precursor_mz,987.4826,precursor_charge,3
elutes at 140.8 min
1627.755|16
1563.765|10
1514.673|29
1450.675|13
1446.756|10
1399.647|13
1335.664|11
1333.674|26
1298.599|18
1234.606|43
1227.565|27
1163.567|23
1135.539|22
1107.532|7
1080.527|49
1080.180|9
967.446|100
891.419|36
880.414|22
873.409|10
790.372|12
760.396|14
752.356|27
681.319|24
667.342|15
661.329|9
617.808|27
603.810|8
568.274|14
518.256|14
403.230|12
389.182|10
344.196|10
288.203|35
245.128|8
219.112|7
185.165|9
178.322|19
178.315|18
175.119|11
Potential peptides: {"AFADKQETPFVVIDTAM[Oxidation]ISQAYDDLR": 0.99}
Mods: oxidation on M17
Backbone bonds with an ion: 20 of 25
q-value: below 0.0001
Precursor neutral mass: 2959.426 Da
Stretches of unproven order: A1-F2, A3-Q6, P9-F10
Assignments:
y(8): 967.45
y(9): 1080.53
b(11): 1234.61
b(8): 891.42
y(2): 288.20
y(13): 1514.67
b(11)^2: 617.81
y(10): 1227.57
y(6): 752.36
b(12): 1333.67
y(5): 681.32
y(10)-CH4SO: 1163.57
b(10): 1135.54
y(7): 880.41
y(11): 1298.60
y(14): 1627.76
b(12)^2: 667.34
b(10)^2: 568.27
y(4): 518.26
y(13)-CH4SO: 1450.68
y(12): 1399.65
b(7): 790.37
y(3): 403.23
y(1): 175.12
int(PFV): 344.20
b(13): 1446.76
b(8)-H2O: 873.41
y(14)-CH4SO: 1563.77
b(6): 661.33
int(PF): 245.13
b(2): 219.11

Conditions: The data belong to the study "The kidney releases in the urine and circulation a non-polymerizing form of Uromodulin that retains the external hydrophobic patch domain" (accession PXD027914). Conditions of this sample: organism: Homo sapiens; method: Orbitrap Fusion Lumos, trypsin digest, EThcD. Enzyme used for proteolysis: trypsin. Fragmentation type: HCD.